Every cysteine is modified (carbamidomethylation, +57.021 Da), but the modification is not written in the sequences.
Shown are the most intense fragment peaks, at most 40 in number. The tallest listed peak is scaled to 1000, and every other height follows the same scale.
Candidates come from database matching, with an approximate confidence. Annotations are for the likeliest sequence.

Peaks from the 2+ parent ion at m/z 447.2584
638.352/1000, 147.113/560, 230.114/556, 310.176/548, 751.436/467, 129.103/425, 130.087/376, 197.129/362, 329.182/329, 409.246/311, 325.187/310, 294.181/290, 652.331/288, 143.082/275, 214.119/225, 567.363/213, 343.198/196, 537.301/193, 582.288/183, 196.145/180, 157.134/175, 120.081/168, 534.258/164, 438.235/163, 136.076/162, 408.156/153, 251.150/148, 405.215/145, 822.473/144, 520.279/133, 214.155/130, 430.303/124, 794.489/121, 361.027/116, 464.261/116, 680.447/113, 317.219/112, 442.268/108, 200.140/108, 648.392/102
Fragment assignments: 147.113 is y1; 310.176 is y2; 409.246 is y3; 537.301 is y4; 638.352 is y5; 751.436 is y6; 822.473 is y7; 143.082 is b2; 129.103 is y1-H2O; 130.087 is y1-NH3; 520.279 is y4-NH3; 230.114 is internal TQ; 325.187 is internal ITQ-H2O; 329.182 is internal TQV; 343.198 is internal ITQ; 442.268 is internal ITQV; 136.076 is immonium Y
Ranking:
#1 AAITQVYK - very high, 99%
Modified residues: none
Molecular formula: C41H68N10O12
Monoisotopic mass: 892.5018 Da
Error: +0.5 ppm
Intensity explained: 61%
Cleavages seen: 7 of 7
Precursor neutral mass: 892.502 Da
Residues the ladder does not order: none
Further peaks fit a co-eluting peptide: VNIHIAVK (2+), giving 214.119 is b2; 317.219 is y3; 430.303 is y4; 464.261 is b4; 567.363 is y5; 680.447 is y6; 794.489 is y7

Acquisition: The sample originates from Moorella thermoacetica ATCC 39073. Recorded for this sample: strain: ATCC 39073. Digestion: trypsin. How were the spectra acquired? On Orbitrap Fusion Lumos, using HCD.